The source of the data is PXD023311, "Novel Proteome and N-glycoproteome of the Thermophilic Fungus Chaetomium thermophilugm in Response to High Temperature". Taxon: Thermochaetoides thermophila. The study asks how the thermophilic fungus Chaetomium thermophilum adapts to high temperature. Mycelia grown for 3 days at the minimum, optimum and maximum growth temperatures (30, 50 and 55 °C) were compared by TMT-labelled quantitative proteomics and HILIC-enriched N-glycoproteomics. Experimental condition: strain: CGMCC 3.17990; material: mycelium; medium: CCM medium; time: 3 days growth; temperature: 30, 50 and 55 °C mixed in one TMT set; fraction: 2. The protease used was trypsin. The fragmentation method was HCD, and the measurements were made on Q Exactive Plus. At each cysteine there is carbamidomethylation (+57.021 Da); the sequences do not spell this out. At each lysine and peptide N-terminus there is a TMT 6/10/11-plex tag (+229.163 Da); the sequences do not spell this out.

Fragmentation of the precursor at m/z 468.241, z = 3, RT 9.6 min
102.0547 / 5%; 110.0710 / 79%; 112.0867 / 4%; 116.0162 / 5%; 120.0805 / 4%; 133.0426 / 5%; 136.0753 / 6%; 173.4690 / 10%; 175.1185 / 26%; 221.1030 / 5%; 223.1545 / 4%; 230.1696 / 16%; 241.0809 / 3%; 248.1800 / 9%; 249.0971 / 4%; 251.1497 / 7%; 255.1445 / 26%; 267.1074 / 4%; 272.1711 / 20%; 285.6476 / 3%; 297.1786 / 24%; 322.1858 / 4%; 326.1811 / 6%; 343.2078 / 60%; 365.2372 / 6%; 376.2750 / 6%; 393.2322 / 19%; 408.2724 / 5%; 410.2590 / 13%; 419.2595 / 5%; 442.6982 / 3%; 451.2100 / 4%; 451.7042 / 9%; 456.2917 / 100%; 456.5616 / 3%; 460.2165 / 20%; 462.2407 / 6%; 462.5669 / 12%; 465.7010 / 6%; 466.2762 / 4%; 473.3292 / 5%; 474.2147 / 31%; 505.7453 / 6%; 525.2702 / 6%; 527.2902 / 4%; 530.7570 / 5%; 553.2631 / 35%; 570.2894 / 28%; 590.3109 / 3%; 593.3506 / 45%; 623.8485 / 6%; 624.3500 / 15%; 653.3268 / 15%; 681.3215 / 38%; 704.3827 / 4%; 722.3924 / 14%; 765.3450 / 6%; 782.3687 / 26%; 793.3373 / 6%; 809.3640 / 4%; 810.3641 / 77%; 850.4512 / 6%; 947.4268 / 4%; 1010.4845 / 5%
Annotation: 102.0547 immonium E; 110.0710 immonium H; 112.0867 immonium R-NH3; 133.0426 immonium C(cam); 136.0753 immonium Y; 175.1185 y1; 223.1545 HL-CO internal; 230.1696 intact tag; 249.0971 EH-H2O internal; 251.1497 HL internal; 255.1445 y2-NH3; 267.1074 EH internal; 272.1711 y2; 297.1786 y5++; 322.1858 HLA internal; 326.1811 y3-NH3; 343.2078 y3; 365.2372 a1; 393.2322 b1; 456.2917 y4; 462.2407 prec-H2O+++; 462.5669 prec-NH3+++; 465.7010 b5-NH3++; 474.2147 b5++; 505.7453 y8++; 525.2702 a2; 530.7570 b6++; 553.2631 b2; 593.3506 y5; 653.3268 a3; 681.3215 b3; 704.3827 y6-H2O; 722.3924 y6; 782.3687 a4; 793.3373 b4-NH3; 810.3641 b4; 850.4512 y7; 947.4268 b5; 1010.4845 y8
ID: YCQEHLAPR
Confidence in the match: very strong
Formula: C58[13C]4H96N17[15N]O17S
Monoisotopic mass: 1401.7026 Da
Share of listed intensity explained: 81%
Bonds covered: 8 of 8
Protein: glutaryl-CoA dehydrogenase (ETF) (CTHT_0016680, G0S2B8)
Residues: 61-69
Species: Chaetomium thermophilum
Precursor neutral mass: 1401.701 Da